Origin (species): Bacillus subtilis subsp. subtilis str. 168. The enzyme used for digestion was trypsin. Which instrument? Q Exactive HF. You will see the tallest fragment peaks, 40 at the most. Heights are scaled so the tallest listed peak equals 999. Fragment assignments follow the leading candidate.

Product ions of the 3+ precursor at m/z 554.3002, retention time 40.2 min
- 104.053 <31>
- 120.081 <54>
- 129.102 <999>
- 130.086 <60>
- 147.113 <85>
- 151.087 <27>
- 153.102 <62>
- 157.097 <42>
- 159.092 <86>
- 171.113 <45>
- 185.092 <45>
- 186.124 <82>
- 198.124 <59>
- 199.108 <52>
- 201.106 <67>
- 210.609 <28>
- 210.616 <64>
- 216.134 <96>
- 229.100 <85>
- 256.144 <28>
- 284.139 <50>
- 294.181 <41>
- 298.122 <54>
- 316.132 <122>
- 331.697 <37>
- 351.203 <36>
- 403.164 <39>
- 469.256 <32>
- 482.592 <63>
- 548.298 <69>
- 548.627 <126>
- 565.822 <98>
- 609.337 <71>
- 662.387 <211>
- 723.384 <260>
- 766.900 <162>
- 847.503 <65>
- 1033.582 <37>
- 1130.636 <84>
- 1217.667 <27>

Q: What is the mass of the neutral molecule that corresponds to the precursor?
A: 1659.879 Da, which is the difference m/z − 1.00728 multiplied by 3.

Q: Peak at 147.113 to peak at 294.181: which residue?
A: Difference 147.068, in line with phenylalanine (F) (residue mass 147.068).

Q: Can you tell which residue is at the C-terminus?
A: Lysine, symbol K.

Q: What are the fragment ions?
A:
- y1, 147.11
- y2, 294.18
- y3, 351.20
- y6, 662.39
- y6++, 331.70
- y8, 847.50
- y9, 1033.58
- y10, 1130.64
- y10++, 565.82
- y11, 1217.67
- y11++, 609.34
- y13++, 723.38
- y13+++, 482.59
- y14++, 766.90
- b2, 216.13
- b3++, 157.10
- y1-H2O, 129.10
- y1-NH3, 130.09
- b2-H2O, 198.12
- b2-NH3, 199.11
- parent-H2O+++, 548.30
- parent-NH3+++, 548.63
- int. LG, 171.11
- int. SP, 185.09
- int. GK, 186.12
- int. PM-CO, 201.11
- int. PM, 229.10
- int. PW-CO, 256.14
- int. PW, 284.14
- int. SPM-H2O, 298.12
- int. SPM, 316.13
- int. SPMS, 403.16
- int. PWGK, 469.26
- imm M, 104.05
- imm F, 120.08
- imm W, 159.09

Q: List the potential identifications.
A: KSPMSPWGKPTLGFK (99%)